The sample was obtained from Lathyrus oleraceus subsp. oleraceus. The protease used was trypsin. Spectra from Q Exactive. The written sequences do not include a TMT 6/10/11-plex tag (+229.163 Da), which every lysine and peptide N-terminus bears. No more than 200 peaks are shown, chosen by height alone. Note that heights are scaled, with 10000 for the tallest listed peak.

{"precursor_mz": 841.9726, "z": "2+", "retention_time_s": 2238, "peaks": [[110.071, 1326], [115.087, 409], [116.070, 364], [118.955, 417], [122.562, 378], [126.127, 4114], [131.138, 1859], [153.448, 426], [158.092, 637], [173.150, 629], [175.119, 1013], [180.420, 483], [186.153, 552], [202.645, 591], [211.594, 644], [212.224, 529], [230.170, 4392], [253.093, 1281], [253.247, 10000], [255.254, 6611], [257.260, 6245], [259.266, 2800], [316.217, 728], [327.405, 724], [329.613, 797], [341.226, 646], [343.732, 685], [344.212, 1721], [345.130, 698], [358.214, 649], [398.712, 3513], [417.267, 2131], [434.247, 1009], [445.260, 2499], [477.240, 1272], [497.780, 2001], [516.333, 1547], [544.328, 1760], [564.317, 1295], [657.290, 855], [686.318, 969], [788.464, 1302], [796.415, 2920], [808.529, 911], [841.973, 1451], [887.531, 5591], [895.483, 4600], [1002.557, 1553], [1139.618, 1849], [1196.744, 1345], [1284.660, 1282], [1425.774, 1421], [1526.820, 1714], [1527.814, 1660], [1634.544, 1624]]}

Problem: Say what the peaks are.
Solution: 175.119 y1, 477.240 y5, 788.464 y8, 887.531 y9, 1002.557 y10, 1139.618 y11, 344.212 b1, 445.260 b2, 544.328 b3, 796.415 b5, 895.483 b6, 497.780 b7²⁺, 158.092 y1-NH3, 316.217 a1, 417.267 a2, 516.333 a3, 841.973 prec²⁺, 110.071 imm. H, 230.170 whole tag, 126.127 tag reporter, 131.138 tag reporter

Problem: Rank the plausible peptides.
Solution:
1. NTVHDVVLVGGSTR | firm

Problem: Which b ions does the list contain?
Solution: b1, b2, b3, b5, b6 and b7.

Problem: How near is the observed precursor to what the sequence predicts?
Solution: The error is -0.5 ppm, given a calculated m/z of 841.9730.

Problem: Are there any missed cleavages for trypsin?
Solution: No.

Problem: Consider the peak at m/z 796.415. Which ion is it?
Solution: m/z 796.415 is due to b5, that is, the first 5 residues (NTVHD), charge 1+.